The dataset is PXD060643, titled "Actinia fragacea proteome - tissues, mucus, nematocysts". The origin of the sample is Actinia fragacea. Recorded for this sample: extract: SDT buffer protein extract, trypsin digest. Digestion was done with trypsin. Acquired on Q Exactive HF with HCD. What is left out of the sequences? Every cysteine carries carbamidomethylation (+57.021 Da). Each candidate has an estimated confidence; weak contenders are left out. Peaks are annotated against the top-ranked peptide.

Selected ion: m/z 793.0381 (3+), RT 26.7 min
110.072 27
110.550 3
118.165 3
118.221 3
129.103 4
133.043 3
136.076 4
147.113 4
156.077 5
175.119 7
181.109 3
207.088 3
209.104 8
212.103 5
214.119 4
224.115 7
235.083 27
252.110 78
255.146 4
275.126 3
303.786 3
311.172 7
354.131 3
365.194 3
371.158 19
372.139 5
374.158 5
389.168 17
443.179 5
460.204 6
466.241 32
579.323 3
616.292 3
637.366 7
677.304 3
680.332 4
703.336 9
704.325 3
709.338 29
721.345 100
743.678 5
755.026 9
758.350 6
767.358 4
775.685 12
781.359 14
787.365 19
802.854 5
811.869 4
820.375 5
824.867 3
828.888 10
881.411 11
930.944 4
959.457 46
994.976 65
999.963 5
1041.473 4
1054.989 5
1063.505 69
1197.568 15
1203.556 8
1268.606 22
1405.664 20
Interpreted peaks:
immonium H	110.072
immonium C(cam)	133.043
y1	175.119
int HA-CO	181.109
int HA	209.104
int PN	212.103
int VN	214.119
a2	224.115
b2-NH3	235.083
b2	252.110
int HH	275.126
b7++	365.194
b3-H2O	371.158
b3-NH3	372.139
b3	389.168
b4-NH3	443.179
b4	460.204
b6	616.292
y12++	680.332
y6-NH3	704.325
y19+++	709.338
y6	721.345
y20+++	755.026
p-NH3+++	787.365
b15-NH3++	820.375
y14++	824.867
b15++	828.888
y15++	881.411
y16++	930.944
y17++	959.457
y18++	994.976
y19-NH3++	1054.989
y19++	1063.505
y11	1203.556
Interpretation: NHHAGVICERPGVNDPNFGMR
Match confidence: confident, 99%
Monoisotopic mass: 2376.0964 Da
Precursor error: -1.7 ppm
Matched intensity: 74%
Bond coverage: 11 of 20
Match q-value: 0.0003
Observed mass: 2376.092 Da